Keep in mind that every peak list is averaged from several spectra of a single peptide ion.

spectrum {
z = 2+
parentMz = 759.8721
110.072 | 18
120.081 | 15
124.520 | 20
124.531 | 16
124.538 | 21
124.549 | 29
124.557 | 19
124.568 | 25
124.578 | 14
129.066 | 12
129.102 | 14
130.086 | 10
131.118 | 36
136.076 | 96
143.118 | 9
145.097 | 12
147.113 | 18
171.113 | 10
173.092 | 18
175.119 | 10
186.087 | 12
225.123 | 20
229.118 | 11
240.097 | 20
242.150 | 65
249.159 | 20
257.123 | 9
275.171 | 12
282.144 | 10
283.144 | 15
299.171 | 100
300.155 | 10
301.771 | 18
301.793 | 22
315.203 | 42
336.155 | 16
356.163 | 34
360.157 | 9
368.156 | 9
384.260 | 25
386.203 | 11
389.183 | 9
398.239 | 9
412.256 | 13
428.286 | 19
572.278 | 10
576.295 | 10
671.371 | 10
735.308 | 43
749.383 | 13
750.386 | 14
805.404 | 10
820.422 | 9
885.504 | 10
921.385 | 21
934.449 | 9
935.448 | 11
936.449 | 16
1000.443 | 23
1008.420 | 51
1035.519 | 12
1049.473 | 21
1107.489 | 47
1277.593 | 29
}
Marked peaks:
  147.113 y1 +K
  275.171 y2 +Q
  735.308 y7
  368.156 y7^2
  921.385 y8 +W
  1008.420 y9 +S
  1107.489 y10 +V
  1277.593 y12 +GI
  242.150 b2 +LQ
  299.171 b3 +G
  412.256 b4 +I
  129.102 y1-H2O
  130.086 y1-NH3
  225.123 b2-NH3
  282.144 b3-NH3
  384.260 a4
  398.239 internal QGIV
Sequences that fit:
- LQGIVSWGS[Formyl]GC[Carbamidomethyl]AQK (almost certain, 99%)
Modified residues: formylation on S9 and carbamidomethylation on C11 | Theoretical neutral mass: 1517.7297 Da | Explained intensity: 37% | Stretches of unproven order: L1-Q2, G8-A12

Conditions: Biological source: Escherichia coli. Dissociation method: HCD.